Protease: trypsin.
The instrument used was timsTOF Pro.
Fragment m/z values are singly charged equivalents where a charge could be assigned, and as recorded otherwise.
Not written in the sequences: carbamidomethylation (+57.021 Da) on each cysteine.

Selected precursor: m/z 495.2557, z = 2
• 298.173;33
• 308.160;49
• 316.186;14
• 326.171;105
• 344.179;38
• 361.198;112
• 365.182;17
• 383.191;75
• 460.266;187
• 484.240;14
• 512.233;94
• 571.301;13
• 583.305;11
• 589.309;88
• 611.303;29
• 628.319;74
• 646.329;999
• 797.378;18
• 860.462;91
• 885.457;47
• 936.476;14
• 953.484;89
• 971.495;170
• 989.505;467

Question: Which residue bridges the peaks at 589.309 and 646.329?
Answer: Between the peaks lies a gap of 57.020, matching glycine (G), for which the residue mass is 57.021.

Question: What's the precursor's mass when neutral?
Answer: The m/z less the proton mass (1.00728), all multiplied by 2, is 988.497 Da.

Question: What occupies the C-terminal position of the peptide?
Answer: Arginine (R).

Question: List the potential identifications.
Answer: EK[+86.0368]GEVWR - 90%

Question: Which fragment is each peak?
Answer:
  316.186 a2
  326.171 b2-H2O
  344.179 b2
  361.198 y2
  383.191 b3-H2O
  460.266 y3
  512.233 b4-H2O
  571.301 y4-H2O
  589.309 y4
  611.303 b5-H2O
  628.319 y5-H2O
  646.329 y5
  797.378 b6-H2O
  860.462 y6
  989.505 p

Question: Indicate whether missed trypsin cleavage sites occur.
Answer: Count: 0.

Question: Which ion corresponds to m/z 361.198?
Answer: The peak at m/z 361.198 comes from y2, that is, the last 2 residues (WR), charge 1+.

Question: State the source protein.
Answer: Low-density lipoprotein receptor-related protein 2 (Lrp2, A2ARV4), residues 4292 to 4298.

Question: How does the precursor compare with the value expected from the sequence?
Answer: The mass error is -1.0 ppm, as the calculated m/z is 495.2562.